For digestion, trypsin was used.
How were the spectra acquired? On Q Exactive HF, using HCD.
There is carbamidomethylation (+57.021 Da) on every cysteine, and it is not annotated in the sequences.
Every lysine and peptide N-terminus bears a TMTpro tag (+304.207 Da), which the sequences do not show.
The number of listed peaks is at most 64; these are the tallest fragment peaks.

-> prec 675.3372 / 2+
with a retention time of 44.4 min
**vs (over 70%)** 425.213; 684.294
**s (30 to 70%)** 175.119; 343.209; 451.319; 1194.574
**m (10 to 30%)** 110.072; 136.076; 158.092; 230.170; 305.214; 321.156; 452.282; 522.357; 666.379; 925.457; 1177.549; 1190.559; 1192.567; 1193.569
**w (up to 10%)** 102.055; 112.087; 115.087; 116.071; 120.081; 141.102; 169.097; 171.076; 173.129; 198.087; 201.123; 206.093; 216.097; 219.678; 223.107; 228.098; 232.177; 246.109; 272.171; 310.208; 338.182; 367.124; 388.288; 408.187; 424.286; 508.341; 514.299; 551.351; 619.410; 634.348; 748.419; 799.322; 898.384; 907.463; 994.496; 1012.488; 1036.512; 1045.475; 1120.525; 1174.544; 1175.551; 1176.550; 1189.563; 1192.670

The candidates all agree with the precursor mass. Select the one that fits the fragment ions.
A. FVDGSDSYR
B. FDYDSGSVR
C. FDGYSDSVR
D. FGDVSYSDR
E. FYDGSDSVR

A fits best. The counts of b and y ions that match are 12 for A, 4 for B, 4 for C, 4 for D and 4 for E.

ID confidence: 0.99
Explained peaks:
  175.12 y1
  338.18 y2
  425.21 y3
  684.29 y6
  799.32 y7
  898.38 y8
  452.28 b1
  551.35 b2
  666.38 b3
  925.46 b6
  1012.49 b7
  1175.55 b8
  158.09 y1-NH3
  321.16 y2-NH3
  408.19 y3-NH3
  424.29 a1
  112.09 R-NH3 immonium
  120.08 F immonium
  136.08 Y immonium
  305.21 tag ion
  1176.55 b8 iso1